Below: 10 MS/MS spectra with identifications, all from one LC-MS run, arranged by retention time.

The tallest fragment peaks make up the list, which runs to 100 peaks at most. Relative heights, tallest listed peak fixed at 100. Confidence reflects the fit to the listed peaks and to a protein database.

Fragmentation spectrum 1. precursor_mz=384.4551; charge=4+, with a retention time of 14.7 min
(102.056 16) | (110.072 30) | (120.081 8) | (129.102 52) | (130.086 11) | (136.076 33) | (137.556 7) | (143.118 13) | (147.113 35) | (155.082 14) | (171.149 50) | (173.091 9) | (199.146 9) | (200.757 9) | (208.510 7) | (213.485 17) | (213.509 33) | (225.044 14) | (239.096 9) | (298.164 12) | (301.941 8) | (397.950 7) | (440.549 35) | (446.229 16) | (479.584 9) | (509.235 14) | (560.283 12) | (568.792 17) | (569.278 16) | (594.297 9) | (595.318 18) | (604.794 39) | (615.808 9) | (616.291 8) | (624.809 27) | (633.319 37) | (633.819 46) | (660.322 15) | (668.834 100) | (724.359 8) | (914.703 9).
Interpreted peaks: 147.11: y1 +K; 595.32: y4 +YRE; 298.16: y4++; 724.36: y5 +E; 568.79: y8++ +RQQ; 633.32: y9++ +E; 668.83: y10++ +A; 446.23: y10+++; 199.15: b2 +VV; 129.10: y1-H2O; 130.09: y1-NH3; 560.28: y8-NH3++; 624.81: y9-NH3++; 660.32: y10-NH3++; 171.15: a2; 102.06: immonium E; 136.08: immonium Y; 633.82: y9++ isotope
Best hit: VVAERQQEYREK
Match probability: 99%
Molecular formula: C65H107N21O22
Protein: Dystonin (Dst, Q91ZU6)
Organism: Mus musculus
Residues whose order the peaks leave open: R5-Q7, Y9-E11

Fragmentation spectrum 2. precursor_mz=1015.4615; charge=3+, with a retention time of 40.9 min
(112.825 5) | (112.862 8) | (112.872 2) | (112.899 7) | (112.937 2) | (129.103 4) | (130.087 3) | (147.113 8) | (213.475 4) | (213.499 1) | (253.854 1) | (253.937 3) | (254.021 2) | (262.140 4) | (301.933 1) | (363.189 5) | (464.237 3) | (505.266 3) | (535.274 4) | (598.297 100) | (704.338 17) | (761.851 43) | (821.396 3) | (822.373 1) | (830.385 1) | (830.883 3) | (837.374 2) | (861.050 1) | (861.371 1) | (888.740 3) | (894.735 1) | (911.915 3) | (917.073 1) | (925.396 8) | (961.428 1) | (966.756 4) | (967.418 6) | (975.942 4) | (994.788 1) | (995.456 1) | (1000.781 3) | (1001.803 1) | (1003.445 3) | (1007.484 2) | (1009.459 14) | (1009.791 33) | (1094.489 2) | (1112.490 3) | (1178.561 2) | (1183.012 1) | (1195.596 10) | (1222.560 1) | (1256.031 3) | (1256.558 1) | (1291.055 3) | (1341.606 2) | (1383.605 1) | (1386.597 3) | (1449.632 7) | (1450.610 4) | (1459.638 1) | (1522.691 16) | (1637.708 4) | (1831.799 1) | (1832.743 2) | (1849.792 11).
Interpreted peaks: 147.11: y1 +K; 262.14: y2 +D; 363.19: y3 +T; 464.24: y4 +T; 535.27: y5 +A; 821.40: y8 +GTQ; 1094.49: y11 +SGE; 1222.56: y12 +Q; 1637.71: y15 +DHY; 1849.79: y17 +PD; 925.40: y17++; 505.27: b8++; 1195.60: b10 +AD; 598.30: b10++; 704.34: b12++ +PD; 1522.69: b13 +D; 761.85: b13++; 830.39: b14++ +H; 911.92: b15++ +Y; 975.94: b16++ +Q; 1112.49: b19++ +SGE; 1341.61: b24++; 1449.63: b26++ +TD; 129.10: y1-H2O; 130.09: y1-NH3; 1831.80: y17-H2O; 1832.74: y17-NH3; 1178.56: b10-NH3; 967.42: b16-NH3++; 1183.01: b21-NH3++; 1383.61: b25-NH3++; 1009.46: parent-H2O+++; 1009.79: parent-NH3+++
Best hit: AFTTFRREADPDDHYQSGEGTQATTDK
Match probability: 99%
Molecular formula: C128H190N38O49
Protein: Inositol 1,4,5-trisphosphate-gated calcium channel ITPR1 (Itpr1, P11881)
Organism: Mus musculus
Residues whose order the peaks leave open: A1-E8, A9-D10, P11-D12, S17-E19, G20-Q22

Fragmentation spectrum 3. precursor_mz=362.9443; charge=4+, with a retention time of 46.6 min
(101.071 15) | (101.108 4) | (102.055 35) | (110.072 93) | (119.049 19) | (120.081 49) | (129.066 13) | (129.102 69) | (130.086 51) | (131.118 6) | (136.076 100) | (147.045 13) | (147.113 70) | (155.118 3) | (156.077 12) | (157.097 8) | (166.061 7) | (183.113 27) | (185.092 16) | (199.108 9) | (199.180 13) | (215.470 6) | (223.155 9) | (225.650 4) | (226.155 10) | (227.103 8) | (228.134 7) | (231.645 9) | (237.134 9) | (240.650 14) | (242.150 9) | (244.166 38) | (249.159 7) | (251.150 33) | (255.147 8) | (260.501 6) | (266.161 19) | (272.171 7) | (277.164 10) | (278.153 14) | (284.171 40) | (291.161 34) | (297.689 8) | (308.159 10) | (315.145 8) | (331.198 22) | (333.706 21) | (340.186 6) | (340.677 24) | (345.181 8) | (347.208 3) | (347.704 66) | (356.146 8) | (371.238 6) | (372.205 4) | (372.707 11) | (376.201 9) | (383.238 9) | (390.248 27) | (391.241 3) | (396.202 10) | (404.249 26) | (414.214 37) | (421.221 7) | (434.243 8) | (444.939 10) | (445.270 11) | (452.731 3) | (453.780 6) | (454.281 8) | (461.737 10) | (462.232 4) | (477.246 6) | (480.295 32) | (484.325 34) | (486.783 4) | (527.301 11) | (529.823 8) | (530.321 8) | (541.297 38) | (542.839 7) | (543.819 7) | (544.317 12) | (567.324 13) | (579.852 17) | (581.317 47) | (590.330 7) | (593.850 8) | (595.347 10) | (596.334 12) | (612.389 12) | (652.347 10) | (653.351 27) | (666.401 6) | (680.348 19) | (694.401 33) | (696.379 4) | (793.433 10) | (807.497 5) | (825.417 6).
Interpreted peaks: 147.11: y1 +K; 284.17: y2 +H; 383.24: y3 +V; 480.30: y4 +P; 240.65: y4++; 567.32: y5 +S; 696.38: y6 +E; 825.42: y7 +E; 461.74: y8++ +P; 308.16: y8+++; 414.21: b3 +YIH; 527.30: b4 +L; 129.10: y1-H2O; 130.09: y1-NH3; 266.16: y2-H2O; 452.73: y8-H2O++; 396.20: b3-H2O; 255.15: b4-H2O++; 249.16: a2; 340.19: int LPE; 356.15: int PEE; 421.22: int SPVH; 477.25: int HLPE; 101.11: immonium K; 102.06: immonium E; 110.07: immonium H; 136.08: immonium Y
Best hit: YIHLPEESPVHK
Match probability: 99%
Molecular formula: C67H101N17O19
Protein: Erythrocyte membrane protein band 4.1 like 1 (Epb41l1, E9PV14)
Organism: Mus musculus
Residues whose order the peaks leave open: Y1-H3

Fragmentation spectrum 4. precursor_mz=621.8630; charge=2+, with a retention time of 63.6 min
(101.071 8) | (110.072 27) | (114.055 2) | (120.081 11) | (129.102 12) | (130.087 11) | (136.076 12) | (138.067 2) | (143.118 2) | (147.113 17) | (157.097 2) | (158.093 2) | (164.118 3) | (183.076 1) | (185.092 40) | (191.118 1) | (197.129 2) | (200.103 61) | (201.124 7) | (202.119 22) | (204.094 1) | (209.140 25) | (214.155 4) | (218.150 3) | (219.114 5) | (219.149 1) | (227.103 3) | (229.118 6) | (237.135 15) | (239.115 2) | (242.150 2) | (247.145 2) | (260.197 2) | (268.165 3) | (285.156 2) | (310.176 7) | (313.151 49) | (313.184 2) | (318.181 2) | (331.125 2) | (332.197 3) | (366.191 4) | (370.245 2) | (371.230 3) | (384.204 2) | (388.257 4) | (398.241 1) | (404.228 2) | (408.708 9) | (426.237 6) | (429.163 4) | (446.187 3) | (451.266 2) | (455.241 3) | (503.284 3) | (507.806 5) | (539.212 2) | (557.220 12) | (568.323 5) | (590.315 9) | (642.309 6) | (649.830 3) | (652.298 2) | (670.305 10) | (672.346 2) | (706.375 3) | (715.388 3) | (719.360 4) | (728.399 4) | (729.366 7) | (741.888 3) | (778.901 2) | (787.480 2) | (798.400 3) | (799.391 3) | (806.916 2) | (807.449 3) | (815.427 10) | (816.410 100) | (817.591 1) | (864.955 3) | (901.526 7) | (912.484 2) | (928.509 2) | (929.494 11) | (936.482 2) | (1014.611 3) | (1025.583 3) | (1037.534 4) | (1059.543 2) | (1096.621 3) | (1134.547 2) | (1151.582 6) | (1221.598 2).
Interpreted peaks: 147.11: y1 +K; 218.15: y2 +A; 787.48: y8; 901.53: y9 +N; 451.27: y9++; 1014.61: y10 +I; 507.81: y10++; 229.12: b2 +DI; 912.48: b9; 1025.58: b10 +L; 1096.62: b11 +A; 129.10: y1-H2O; 130.09: y1-NH3; 807.45: b8-H2O; 404.23: b8-H2O++; 201.12: a2
Best hit: DIINAARASLAK
Match probability: 90%
Molecular formula: C53H95N17O17
Protein: Selenocysteine lyase (Scly, Q9JLI6)
Organism: Mus musculus
Residues whose order the peaks leave open: D1-I2, A5-S9
Further peaks fit a co-eluting peptide: HVFAIFNTEQRNVYK, charge 3, m/z 622.66; its peaks: 237.14: b2; 310.18: y2; 384.20: b3; 455.24: b4; 568.32: b5; 1037.53: y8; 1151.58: y9

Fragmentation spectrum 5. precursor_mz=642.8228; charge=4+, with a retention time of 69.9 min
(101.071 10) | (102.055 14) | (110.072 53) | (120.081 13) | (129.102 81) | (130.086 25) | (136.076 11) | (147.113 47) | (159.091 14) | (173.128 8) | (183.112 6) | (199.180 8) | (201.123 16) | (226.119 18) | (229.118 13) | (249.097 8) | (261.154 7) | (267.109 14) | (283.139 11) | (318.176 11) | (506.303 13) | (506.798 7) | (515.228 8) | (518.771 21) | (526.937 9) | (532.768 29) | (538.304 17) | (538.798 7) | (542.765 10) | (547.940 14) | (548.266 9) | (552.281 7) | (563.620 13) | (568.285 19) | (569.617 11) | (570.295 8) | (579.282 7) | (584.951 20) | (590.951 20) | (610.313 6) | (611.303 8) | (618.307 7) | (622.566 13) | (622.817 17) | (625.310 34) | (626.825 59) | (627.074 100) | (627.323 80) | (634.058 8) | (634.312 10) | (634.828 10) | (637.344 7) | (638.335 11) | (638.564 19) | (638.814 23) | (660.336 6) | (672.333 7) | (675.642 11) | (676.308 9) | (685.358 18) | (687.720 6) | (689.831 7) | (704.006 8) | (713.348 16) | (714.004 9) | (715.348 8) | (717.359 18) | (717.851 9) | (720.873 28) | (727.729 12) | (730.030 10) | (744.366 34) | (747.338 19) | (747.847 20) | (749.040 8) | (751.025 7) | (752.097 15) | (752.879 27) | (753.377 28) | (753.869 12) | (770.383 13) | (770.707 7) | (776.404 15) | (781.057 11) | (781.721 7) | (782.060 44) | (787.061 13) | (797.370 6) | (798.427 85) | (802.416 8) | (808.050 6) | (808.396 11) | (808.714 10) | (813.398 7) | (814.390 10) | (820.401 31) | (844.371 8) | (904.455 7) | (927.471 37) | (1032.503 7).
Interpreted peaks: 147.11: y1 +K; 261.15: y2 +N; 318.18: y3 +G; 538.30: y9++; 660.34: y11++ +ED; 717.36: y12++ +N; 752.88: y13++ +A; 547.94: y14+++ +H; 590.95: y15+++ +E; 798.43: b6; 927.47: b7 +E; 532.77: b8++ +H; 568.29: b9++ +A; 625.31: b10++ +N; 689.83: b11++ +E; 747.34: b12++ +D; 675.64: b16+++; 713.35: b17+++ +L; 751.03: b18+++ +L; 808.05: b20+++ +GN; 129.10: y1-H2O; 130.09: y1-NH3; 506.30: y9-CH4SO++; 685.36: y12-CH4SO++; 720.87: y13-CH4SO++; 744.37: y13-NH3++; 626.83: parent-CH4SO++++; 638.56: parent-NH3++++; 102.06: immonium E; 110.07: immonium H; 159.09: immonium W; 627.07: parent-CH4SO++++ isotope; 627.32: parent-CH4SO++++ 2nd isotope; 638.81: parent-NH3++++ isotope; 753.38: y13++ isotope
Best hit: WLRNIDEHANEDVERM(ox)LLGNK
Match probability: 99%
Molecular formula: C109H174N34O36S
Protein: Ras-related protein Rab-10 (Rab10, P61027)
Organism: Mus musculus
Residues whose order the peaks leave open: W1-D6, V13-M16

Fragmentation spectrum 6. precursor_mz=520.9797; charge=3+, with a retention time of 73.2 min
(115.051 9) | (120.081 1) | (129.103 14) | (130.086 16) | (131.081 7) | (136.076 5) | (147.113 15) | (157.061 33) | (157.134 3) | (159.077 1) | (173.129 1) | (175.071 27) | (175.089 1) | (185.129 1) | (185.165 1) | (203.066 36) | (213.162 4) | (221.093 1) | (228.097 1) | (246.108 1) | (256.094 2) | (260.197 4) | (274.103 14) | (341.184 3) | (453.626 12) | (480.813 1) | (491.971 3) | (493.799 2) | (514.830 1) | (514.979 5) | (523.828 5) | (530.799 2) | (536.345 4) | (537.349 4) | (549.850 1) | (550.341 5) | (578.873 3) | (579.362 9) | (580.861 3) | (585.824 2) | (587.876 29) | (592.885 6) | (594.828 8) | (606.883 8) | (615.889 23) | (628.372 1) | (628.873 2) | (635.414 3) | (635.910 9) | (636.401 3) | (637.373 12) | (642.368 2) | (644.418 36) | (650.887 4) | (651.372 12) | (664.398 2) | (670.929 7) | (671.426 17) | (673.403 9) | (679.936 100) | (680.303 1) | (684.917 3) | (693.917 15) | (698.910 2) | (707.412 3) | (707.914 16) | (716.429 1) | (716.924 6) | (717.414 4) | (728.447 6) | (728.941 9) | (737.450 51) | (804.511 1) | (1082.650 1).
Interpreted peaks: 147.11: y1 +K; 260.20: y2 +L; 804.51: y6; 480.81: y7++ +R; 537.35: y8++ +L; 587.88: y9++ +T; 644.42: y10++ +L; 679.94: y11++ +A; 453.63: y11+++; 737.45: y12++ +D; 491.97: y12+++; 203.07: b2 +SD; 274.10: b3 +A; 530.80: b9++; 594.83: b10++ +Q; 651.37: b11++ +I; 707.91: b12++ +L; 129.10: y1-H2O; 130.09: y1-NH3; 578.87: y9-H2O++; 579.36: y9-NH3++; 635.41: y10-H2O++; 635.91: y10-NH3++; 670.93: y11-H2O++; 671.43: y11-NH3++; 728.45: y12-H2O++; 728.94: y12-NH3++; 256.09: b3-H2O; 585.82: b10-H2O++; 642.37: b11-H2O++; 698.91: b12-H2O++; 175.07: a2; 246.11: a3; 514.98: parent-H2O+++; 157.13: int AL-CO; 185.13: int AL; 120.08: immonium F
Best hit: SDALTLRFRQILK
Match probability: 99%
Molecular formula: C70H121N21O19
Protein: V-type proton ATPase subunit D (Atp6v1d, P57746)
Organism: Mus musculus
Residues whose order the peaks leave open: F8-R9

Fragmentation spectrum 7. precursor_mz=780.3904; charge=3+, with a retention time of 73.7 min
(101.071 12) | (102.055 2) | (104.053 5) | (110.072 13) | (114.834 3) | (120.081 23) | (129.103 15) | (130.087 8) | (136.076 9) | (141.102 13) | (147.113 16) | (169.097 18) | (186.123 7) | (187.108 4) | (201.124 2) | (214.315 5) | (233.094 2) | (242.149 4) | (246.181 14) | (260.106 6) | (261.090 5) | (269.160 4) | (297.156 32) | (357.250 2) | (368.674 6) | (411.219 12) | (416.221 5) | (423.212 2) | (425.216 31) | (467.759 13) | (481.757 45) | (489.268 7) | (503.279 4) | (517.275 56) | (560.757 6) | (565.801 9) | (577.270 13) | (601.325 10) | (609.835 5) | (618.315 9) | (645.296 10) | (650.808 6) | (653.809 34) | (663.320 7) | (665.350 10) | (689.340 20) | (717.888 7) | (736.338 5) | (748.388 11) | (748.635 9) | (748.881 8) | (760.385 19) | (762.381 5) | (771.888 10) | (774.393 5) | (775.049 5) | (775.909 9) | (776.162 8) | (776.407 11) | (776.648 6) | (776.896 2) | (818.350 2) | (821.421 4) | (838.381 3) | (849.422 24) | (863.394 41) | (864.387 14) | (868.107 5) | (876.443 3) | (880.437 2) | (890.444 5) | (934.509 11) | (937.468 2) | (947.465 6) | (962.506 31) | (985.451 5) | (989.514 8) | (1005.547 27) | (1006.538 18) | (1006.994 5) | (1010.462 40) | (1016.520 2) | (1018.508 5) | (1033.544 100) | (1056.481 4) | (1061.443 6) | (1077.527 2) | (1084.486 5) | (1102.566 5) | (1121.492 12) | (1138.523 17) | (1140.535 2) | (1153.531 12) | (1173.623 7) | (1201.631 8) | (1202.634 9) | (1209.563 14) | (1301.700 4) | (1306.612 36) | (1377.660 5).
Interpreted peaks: 147.11: y1 +K; 246.18: y2 +V; 489.27: y4 +QD; 618.32: y5 +E; 760.39: y7 +AA; 863.39: y8 +C; 1010.46: y9 +F; 1138.52: y10 +Q; 1209.56: y11 +A; 1306.61: y12 +P; 653.81: y12++; 1377.66: y13 +A; 423.21: b3 +HER; 736.34: b6 +PES; 368.67: b6++; 849.42: b7 +L; 425.22: b7++; 962.51: b8 +L; 481.76: b8++; 1033.54: b9 +A; 517.28: b9++; 565.80: b10++ +P; 1201.63: b11 +A; 601.33: b11++; 665.35: b12++ +Q; 129.10: y1-H2O; 130.09: y1-NH3; 1121.49: y10-NH3; 560.76: y10-H2O++; 645.30: y12-NH3++; 1016.52: b9-NH3; 934.51: a8; 1005.55: a9; 141.10: int AP-CO; 169.10: int AP; 201.12: int SL; 297.16: int PAQ; 101.07: immonium Q; 102.06: immonium E; 110.07: immonium H; 120.08: immonium F; 1202.63: b11 isotope
Best hit: HERPESLLAPAQFCAAEQDVK
Match probability: 99%
Molecular formula: C101H159N29O33S
Protein: Rho guanine nucleotide exchange factor 33 (Arhgef33, Q8BW86)
Organism: Mus musculus
Residues whose order the peaks leave open: H1-R3, P4-S6, Q18-D19

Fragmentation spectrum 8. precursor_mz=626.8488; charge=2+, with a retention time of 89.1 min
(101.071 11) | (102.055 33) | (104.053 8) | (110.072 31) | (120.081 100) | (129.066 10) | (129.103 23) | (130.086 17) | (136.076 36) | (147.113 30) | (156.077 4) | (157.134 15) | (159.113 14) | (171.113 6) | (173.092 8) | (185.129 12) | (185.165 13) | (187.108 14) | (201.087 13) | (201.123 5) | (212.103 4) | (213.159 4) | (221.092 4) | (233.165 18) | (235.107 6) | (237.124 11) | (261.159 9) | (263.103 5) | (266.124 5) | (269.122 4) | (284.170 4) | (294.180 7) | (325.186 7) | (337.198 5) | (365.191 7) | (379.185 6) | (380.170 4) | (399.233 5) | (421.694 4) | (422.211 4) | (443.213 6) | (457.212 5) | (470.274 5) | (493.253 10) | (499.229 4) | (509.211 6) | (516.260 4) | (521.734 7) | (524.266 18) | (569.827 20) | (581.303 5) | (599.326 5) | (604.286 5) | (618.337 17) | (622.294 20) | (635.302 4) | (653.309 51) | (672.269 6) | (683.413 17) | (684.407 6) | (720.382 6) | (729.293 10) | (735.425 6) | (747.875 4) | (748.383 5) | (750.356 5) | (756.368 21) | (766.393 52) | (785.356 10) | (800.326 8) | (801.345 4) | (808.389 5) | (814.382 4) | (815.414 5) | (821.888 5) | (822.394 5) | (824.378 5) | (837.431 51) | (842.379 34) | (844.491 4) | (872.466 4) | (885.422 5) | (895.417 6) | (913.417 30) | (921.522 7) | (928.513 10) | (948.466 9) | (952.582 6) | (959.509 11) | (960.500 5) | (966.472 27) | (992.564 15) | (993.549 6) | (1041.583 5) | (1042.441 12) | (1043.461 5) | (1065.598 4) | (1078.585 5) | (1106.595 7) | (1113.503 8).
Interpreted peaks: 147.11: y1 +K; 294.18: y2 +F; 815.41: y6; 928.51: y7 +L; 1041.58: y8 +L; 569.83: y9++ +P; 212.10: b2 +NP; 325.19: b3 +L; 872.47: b7; 959.51: b8 +S; 1106.60: b9 +F; 129.10: y1-H2O; 130.09: y1-NH3; 1078.59: a9; 618.34: parent-NH3++; 104.05: immonium M; 120.08: immonium F
Best hit: NPLLRMFSFK
Match probability: 99%
Molecular formula: C59H93N15O13S
Protein: Gamma-aminobutyric acid receptor subunit gamma-2 (Gabrg2, P22723)
Organism: Mus musculus
Residues whose order the peaks leave open: R5-F7

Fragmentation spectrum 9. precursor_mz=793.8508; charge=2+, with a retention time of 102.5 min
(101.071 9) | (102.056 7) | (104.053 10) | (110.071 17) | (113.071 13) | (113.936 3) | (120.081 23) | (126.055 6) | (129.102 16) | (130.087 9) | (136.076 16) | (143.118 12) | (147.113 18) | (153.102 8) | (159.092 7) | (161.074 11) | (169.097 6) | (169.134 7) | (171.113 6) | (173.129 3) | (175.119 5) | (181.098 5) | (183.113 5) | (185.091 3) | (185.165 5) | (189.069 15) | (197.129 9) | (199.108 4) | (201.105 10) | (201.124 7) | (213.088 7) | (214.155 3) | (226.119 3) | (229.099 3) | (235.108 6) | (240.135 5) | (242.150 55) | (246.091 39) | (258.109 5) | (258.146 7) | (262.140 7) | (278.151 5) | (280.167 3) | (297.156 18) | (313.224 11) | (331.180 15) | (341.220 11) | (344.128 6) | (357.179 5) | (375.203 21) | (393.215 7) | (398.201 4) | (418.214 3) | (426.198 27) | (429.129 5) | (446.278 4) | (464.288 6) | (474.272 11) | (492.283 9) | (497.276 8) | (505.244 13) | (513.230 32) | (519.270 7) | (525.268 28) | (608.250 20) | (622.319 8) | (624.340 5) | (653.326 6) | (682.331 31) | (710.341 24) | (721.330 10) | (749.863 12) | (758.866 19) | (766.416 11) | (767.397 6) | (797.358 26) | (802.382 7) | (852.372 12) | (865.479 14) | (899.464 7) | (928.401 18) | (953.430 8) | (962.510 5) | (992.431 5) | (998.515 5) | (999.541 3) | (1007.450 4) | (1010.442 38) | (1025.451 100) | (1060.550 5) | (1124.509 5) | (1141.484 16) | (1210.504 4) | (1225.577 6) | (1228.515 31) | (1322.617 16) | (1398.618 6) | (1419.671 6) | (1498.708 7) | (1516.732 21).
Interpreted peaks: 147.11: y1 +K; 262.14: y2 +D; 505.24: y4 +GW; 608.25: y5 +C; 721.33: y6 +I; 852.37: y7 +M; 953.43: y8 +T; 1010.44: y9 +G; 1141.48: y10 +M; 1228.52: y11 +S; 1398.62: y13 +GL; 189.07: b2 +GM; 246.09: b3 +G; 129.10: y1-H2O; 130.09: y1-NH3; 992.43: y9-H2O; 1210.50: y11-H2O; 161.07: a2; 240.14: int GLS-H2O; 258.15: int GLS; 104.05: immonium M; 159.09: immonium W
Best hit: GMGLSMGTMICGWDK
Match probability: 99%
Molecular formula: C66H107N17O20S4
Protein: Proteasome subunit beta type-5 (Psmb5, O55234)
Organism: Mus musculus
Residues whose order the peaks leave open: G1-M2, G12-W13
Further peaks fit a co-eluting peptide: GAIVPAQEVPPPTVPMDYSWAR, charge 3, m/z 794.41; its peaks: 175.12: y1; 242.15: b3; 341.22: b4; 519.27: y4; 682.33: y5; 797.36: y6; 865.48: b9; 928.40: y7; 1025.45: y8; 1322.62: y11; 1419.67: y12; 1516.73: y13

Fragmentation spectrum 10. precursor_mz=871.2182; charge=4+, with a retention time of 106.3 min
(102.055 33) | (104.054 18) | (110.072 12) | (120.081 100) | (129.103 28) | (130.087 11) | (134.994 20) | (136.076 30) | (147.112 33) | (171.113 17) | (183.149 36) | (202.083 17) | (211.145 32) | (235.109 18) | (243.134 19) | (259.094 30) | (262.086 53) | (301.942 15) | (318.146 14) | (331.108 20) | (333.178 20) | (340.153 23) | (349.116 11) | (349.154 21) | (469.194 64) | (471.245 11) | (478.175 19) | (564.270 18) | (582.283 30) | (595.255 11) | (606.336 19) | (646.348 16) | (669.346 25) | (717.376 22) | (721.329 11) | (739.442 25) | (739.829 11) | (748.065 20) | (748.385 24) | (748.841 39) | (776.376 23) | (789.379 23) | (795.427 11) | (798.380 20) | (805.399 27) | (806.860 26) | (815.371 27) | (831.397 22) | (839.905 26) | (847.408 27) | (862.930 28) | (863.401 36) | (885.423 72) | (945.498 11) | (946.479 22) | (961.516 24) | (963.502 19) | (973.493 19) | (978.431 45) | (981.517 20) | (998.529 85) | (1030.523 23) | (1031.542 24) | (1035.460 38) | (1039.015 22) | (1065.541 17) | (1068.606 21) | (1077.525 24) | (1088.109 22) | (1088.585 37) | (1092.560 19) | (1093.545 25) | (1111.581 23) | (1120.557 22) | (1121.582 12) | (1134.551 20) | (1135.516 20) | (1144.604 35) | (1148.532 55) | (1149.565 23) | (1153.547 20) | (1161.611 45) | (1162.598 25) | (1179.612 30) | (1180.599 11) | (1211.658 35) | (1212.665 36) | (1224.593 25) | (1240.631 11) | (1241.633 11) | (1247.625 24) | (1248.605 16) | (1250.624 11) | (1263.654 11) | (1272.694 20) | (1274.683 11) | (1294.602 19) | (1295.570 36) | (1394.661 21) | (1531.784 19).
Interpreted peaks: 147.11: y1 +K; 333.18: y3 +AD; 646.35: y6 +VVD; 717.38: y7 +A; 945.50: y9 +DI; 1092.56: y10 +F; 1250.62: y12 +GT; 739.44: b6; 129.10: y1-H2O; 130.09: y1-NH3; 795.43: b14-NH3++; 102.06: immonium E; 120.08: immonium F
Best hit: IDLRLQPALQTLDELLAAGEAGTFDIAVVDADK
Match probability: 90%
Molecular formula: C154H253N39O52
Protein: Catechol O-methyltransferase domain-containing protein 1 (Comtd1, Q8BIG7)
Organism: Mus musculus
Residues whose order the peaks leave open: I1-Q6, P7-A21, G22-T23, D25-I26, V28-D30, A31-D32

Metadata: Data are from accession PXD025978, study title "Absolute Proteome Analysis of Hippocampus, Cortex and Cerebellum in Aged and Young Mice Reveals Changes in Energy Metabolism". Biological source: Mus musculus. Sample conditions: strain: C57BL/10J; extract: SDS lysate, MED FASP LysC and trypsin digest. Protease for the digest: trypsin. Fragmentation by HCD; spectra measured on Q Exactive HF.